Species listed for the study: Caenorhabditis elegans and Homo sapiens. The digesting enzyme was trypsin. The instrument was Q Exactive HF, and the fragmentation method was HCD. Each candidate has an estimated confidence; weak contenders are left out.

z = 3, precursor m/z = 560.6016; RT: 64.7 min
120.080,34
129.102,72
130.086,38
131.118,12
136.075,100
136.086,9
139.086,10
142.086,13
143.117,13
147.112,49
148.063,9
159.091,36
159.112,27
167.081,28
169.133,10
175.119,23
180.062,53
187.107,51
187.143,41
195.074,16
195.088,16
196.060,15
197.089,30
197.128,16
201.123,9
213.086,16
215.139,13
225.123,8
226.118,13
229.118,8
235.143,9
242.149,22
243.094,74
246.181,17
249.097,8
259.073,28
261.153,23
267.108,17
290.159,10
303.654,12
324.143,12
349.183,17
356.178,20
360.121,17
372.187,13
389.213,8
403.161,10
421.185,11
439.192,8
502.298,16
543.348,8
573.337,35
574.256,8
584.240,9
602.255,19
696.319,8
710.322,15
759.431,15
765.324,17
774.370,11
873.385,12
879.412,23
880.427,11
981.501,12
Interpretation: EM[+15.9949]TLDEWK[+58.0055]AIQNK
Reliability: 0.75
Alternative assignments: something unlisted, probability 0.25
Ion assignments:
y1-H2O: 129.102
y1: 147.112
y1-NH3: 130.086
W immonium: 159.091
y5: 573.337
b2-H2O: 259.073
y2: 261.153
b3-H2O: 360.121
y4: 502.298
b2-CH4SO: 213.086
y6: 759.431
b11^2: 710.322
y3-NH3: 372.187
y3: 389.213